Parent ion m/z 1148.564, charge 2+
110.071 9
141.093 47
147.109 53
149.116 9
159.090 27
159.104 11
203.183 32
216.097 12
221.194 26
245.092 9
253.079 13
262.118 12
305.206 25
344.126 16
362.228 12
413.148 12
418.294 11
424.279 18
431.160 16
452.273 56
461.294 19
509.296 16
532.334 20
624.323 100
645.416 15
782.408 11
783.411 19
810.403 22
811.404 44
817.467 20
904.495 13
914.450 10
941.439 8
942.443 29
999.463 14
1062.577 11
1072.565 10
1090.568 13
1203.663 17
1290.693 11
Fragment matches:
159.090 Imm-W
262.118 y2
344.126 internal-PMD
362.228 b1
461.294 b2
532.334 b3
645.416 b4
817.467 b6
904.495 b7
1062.577 a8
1072.565 b8-H2O
1090.568 b8
1203.663 b9
1290.693 b10
Peptide: [+304.2054]-GVALGDSWISPMDSVNTWG
How sure: 0.99
Mods: an iTRAQ 8-plex tag on the N-terminus
Calculated mass: 2295.1148 Da
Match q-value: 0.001
Protein's organism: Penaeus vannamei
Observed mass: 2295.113 Da
Order taken from the database: G5-D6, P11-T17, W18-G19

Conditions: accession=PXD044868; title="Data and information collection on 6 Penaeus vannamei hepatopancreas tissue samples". Organism: Penaeus vannamei. Sample details: material: hepatopancreas; treatment: white spot syndrome virus infection; time: 12 h post infection. Digestion protease: trypsin. These spectra were measured on Q Exactive HF.